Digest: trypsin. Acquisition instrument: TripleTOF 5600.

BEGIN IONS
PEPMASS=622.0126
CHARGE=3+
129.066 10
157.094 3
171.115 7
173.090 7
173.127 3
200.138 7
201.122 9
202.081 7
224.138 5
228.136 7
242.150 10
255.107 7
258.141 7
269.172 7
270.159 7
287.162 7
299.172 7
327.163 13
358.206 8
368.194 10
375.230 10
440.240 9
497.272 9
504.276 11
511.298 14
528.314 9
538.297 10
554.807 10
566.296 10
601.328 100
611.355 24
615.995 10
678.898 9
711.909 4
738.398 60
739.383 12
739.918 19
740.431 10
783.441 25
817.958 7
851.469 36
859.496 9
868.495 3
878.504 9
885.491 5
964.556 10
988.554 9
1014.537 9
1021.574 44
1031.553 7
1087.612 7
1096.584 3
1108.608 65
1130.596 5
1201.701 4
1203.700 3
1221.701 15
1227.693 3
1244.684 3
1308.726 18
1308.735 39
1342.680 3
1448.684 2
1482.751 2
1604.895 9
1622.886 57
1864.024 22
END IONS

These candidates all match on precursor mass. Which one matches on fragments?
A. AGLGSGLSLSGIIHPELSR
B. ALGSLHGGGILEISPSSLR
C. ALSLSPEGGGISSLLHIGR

A, AGLGSGLSLSGIIHPELSR. The matched b and y ions number 20 for A, 3 for B and 0 for C.

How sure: 99%
Assignments:
y3	375.230
y4	504.276
y5	601.328
y6	738.398
y7	851.469
y8	964.556
y9	1021.574
y9²⁺	511.298
y10	1108.608
y10²⁺	554.807
y11	1221.701
y11²⁺	611.355
y12	1308.726
y14²⁺	739.918
y15²⁺	783.441
y16	1622.886
y17²⁺	868.495
b2	129.066
b3	242.150
b4	299.172
y3-NH3	358.206
y11-H2O	1203.700
y16-H2O	1604.895
y17-H2O²⁺	859.496
b3-H2O	224.138
b5-H2O	368.194
b7-H2O	538.297
precursor	1864.024
internal LS-CO	173.127
internal LS	201.122
internal GSG	202.081
internal GLG	228.136